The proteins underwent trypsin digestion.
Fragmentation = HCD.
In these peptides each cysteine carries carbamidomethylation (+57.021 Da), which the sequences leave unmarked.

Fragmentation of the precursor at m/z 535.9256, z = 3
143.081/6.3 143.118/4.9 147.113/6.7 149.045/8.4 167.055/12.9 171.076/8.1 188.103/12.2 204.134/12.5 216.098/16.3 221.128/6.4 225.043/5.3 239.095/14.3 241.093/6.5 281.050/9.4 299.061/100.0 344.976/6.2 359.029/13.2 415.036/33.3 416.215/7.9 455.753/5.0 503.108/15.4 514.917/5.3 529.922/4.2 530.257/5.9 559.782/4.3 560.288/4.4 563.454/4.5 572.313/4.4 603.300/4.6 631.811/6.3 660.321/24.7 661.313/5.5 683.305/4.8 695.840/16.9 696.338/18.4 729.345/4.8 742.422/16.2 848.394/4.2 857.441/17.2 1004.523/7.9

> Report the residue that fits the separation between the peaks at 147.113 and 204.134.
The spacing comes out at 57.021. That corresponds to glycine (G), residue mass 57.021.

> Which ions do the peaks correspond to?
y1 147.113
y2 204.134
y4 416.215
y5 572.313
y7 742.422
y8 857.441
y9 1004.523
y10^2 559.782
y11^2 603.300
y12^2 631.811
y13^2 660.321
y14^2 695.840
b2 216.098
a2 188.103
p-H2O^3 529.922
p-H2O^3 13C 530.257
y10^2 13C 560.288
y14^2 13C 696.338

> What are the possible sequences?
NTAGGSNFDGLRPN(+0.98)GK
Est. probability: 99%

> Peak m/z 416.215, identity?
The m/z 416.215 peak is y4, meaning the last 4 residues (PNGK), charge 1+.

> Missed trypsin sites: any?
No site was missed.

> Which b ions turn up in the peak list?
b2.

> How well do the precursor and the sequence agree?
The error is +0.4 ppm, given a calculated m/z of 535.9254.